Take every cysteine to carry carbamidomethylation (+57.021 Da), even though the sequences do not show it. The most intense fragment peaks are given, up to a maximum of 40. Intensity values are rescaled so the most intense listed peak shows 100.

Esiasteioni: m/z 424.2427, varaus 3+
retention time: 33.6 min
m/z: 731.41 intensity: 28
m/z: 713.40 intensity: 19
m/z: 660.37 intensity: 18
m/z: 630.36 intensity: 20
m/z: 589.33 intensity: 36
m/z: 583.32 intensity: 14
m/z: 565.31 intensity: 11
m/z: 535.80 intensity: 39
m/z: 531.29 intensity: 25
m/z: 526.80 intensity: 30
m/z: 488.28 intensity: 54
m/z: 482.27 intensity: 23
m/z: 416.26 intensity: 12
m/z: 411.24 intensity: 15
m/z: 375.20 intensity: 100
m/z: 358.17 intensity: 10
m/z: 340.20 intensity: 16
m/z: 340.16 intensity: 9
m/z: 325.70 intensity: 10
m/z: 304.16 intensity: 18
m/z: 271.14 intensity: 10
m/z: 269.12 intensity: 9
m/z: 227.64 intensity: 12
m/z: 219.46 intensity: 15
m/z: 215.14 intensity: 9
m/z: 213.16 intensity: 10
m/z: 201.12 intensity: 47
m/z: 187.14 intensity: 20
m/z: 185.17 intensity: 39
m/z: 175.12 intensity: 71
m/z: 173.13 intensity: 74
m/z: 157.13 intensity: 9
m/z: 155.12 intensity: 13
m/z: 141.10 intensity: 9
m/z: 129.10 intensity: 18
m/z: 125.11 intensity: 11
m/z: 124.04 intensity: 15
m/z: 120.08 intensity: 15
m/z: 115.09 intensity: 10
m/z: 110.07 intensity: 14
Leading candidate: LSPK[GG]AATLAER (prob. 0.99)
Mods: a diglycine remnant of ubiquitin on K4
Molecular formula: C54H95N17O18
Calculated monoisotopic mass: 1269.7041 Da
Share of listed intensity explained: 68%
Bond coverage: 8 of 10
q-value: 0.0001
Protein: Serpin H1 (SERPINH1, P50454)
Neutral mass: 1269.706 Da
Residues the ladder does not order: L1-S2, P3-K4
Ions assigned: 175.12 [y1+], 304.16 [y2+], 375.20 [y3+], 488.28 [y4+], 589.33 [y5+], 660.37 [y6+], 731.41 [y7+], 535.80 [y9++], 201.12 [b2+], 358.17 [y3-NH3+], 713.40 [y7-H2O+], 526.80 [y9-H2O++], 173.13 [a2+], 187.14 [TL-CO internal], 215.14 [TL internal], 340.20 [PK[GG] internal], 411.24 [PK[GG]A internal], 482.27 [PK[GG]AA internal], 583.32 [PK[GG]AAT internal]

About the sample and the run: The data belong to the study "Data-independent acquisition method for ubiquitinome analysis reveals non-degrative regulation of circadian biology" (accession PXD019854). Organism(s): Homo sapiens. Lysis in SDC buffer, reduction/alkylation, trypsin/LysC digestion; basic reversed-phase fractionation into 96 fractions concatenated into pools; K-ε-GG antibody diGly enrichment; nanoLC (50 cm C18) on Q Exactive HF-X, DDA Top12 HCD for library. Sample conditions: strain: U2OS; material: cells; treatment: MG132 (proteasome inhibitor); dose: 10 µM; time: 4 h; medium: DMEM with 10% fetal bovine serum; extract: diGly (K-ε-GG) antibody enrichment; fraction: pool P1. The digesting enzyme was trypsin. Fragmentation was carried out by HCD.